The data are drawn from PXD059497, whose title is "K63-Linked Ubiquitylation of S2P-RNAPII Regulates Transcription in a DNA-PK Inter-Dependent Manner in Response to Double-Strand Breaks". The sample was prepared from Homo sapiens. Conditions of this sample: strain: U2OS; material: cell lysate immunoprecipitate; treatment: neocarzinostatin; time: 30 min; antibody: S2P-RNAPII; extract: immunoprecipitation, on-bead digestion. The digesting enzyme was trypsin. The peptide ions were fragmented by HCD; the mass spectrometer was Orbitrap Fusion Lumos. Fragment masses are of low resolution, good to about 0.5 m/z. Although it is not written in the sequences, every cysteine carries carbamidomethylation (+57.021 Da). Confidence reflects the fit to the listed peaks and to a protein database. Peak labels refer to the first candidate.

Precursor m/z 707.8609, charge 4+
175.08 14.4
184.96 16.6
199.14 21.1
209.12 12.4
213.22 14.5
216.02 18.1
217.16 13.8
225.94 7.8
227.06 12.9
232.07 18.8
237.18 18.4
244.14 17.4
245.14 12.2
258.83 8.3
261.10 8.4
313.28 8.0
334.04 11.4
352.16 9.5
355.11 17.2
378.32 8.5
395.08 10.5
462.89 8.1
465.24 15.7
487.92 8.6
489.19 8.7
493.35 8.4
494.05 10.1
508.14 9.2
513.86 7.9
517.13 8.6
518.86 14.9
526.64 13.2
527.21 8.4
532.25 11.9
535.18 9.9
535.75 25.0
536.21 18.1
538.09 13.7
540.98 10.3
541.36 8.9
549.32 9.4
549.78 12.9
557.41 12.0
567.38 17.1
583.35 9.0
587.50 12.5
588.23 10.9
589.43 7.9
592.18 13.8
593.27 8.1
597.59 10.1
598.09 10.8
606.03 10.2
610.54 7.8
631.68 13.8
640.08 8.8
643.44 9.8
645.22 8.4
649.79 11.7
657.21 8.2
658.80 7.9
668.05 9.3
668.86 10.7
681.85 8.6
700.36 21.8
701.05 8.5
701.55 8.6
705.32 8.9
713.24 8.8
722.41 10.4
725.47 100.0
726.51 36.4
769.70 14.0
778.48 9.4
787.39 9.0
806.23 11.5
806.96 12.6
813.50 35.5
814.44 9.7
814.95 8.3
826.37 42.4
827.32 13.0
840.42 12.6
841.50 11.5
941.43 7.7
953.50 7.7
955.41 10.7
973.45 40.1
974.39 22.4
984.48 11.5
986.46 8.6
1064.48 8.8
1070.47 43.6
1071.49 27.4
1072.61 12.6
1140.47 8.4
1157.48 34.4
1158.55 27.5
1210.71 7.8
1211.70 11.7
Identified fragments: {"175.08": "y1 +R", "232.07": "y2 +G", "395.08": "y3 +Y", "725.47": "y6 +GCI", "826.37": "y7 +T", "973.45": "y8 +F", "1070.47": "y9 +P", "1157.48": "y10 +S", "237.18": "b2 +HV", "352.16": "b3 +D", "984.48": "b8", "549.32": "b9++ +L", "1210.71": "b10 +L", "606.03": "b10++", "955.41": "y8-H2O", "1140.47": "y10-NH3", "313.28": "b5-H2O++", "209.12": "a2", "726.51": "y6 M+1", "827.32": "y7 M+1", "974.39": "y8 M+1", "1071.49": "y9 M+1", "1158.55": "y10 M+1"}
Interpretation: HVDYKNVQLLSQFVSPFTGCIYGR [very strong]
Formula: C129H194N34O36S | Monoisotopic mass: 2827.4116 Da | Error: +1.0 ppm | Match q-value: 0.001 | Species: Homo sapiens | Neutral mass: 2827.414 Da | Order taken from the database: H1-V2, Y4-Q8, S11-V14, G19-I21